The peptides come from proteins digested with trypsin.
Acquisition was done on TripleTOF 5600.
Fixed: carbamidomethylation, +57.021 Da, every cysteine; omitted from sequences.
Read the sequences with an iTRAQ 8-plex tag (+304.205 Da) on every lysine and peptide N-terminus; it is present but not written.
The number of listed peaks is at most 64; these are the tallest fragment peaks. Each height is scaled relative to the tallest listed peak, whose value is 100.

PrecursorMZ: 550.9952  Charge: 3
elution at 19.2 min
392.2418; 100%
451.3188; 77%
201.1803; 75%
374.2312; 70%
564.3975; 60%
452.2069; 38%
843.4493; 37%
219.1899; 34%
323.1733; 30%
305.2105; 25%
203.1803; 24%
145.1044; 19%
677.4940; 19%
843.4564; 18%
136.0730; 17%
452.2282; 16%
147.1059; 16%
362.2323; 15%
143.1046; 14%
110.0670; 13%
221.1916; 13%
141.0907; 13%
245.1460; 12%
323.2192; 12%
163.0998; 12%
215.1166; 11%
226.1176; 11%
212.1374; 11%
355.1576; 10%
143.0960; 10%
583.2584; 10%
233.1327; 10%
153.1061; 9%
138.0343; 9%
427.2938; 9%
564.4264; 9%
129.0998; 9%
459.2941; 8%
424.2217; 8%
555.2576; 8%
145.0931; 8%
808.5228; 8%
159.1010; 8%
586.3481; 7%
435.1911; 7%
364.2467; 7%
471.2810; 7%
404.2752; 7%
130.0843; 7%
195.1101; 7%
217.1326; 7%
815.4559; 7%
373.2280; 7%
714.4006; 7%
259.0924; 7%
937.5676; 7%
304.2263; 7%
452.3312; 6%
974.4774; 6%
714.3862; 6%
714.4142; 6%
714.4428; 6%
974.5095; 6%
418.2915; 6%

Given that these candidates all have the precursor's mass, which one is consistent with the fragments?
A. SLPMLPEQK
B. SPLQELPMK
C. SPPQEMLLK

C, namely SPPQEMLLK.

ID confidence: firm, 99%
Peak annotations: 451.3188 y1; 564.3975 y2; 677.4940 y3; 808.5228 y4; 937.5676 y5; 392.2418 b1; 586.3481 b3; 714.4142 b4; 843.4493 b5; 974.4774 b6; 471.2810 b2-18; 364.2467 a1; 815.4559 a5; 323.1733 internal PPQ; 355.1576 internal PQE; 305.2105 intact tag